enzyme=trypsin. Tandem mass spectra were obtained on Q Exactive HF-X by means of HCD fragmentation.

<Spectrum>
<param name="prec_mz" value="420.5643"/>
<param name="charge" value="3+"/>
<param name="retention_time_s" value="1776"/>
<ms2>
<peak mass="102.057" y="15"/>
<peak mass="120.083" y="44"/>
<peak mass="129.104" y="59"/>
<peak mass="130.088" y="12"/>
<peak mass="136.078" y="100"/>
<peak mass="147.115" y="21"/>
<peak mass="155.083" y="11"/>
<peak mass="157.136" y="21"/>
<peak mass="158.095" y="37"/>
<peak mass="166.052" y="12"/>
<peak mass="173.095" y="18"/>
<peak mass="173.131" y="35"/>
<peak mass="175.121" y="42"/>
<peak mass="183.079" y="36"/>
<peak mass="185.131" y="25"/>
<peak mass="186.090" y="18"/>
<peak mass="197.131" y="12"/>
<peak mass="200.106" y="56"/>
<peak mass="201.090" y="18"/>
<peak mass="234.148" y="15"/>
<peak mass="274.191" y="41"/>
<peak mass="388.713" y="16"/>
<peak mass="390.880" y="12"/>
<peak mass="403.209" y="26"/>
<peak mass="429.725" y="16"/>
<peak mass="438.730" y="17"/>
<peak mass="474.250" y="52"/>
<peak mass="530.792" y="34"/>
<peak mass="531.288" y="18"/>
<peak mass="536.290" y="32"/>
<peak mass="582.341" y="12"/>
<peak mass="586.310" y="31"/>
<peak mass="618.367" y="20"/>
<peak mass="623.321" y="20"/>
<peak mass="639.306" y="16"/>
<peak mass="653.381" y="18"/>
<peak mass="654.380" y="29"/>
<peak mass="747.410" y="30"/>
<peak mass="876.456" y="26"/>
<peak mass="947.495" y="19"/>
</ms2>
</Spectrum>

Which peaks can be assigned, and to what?
147.12  y1 +K
618.37  y5
747.41  y6 +E
876.46  y7 +E
438.73  y7^2
947.50  y8 +A
474.25  y8^2
530.79  y9^2 +I
200.11  b2 +AQ
129.10  y1-18
130.09  y1-17
429.73  y7-18^2
586.31  y10-17^2
183.08  b2-17
102.06  immonium E

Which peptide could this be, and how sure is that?
  AQIAEESDRLK 0.99

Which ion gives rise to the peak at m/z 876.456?
The signal at m/z 876.456 is annotated y7: the last 7 residues (EESDRLK), charge 1+.

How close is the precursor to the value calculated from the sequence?
By calculation the m/z is 420.5579, which means an error of +15.3 ppm.

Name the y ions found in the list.
y1, y5, y6, y7, y8 and y9.

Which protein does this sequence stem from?
tRNA uridine 5-carboxymethylaminomethyl modification enzyme MnmG (trmF, A0A1D2KGJ1, Brochothrix thermosphacta), residues 472 to 482.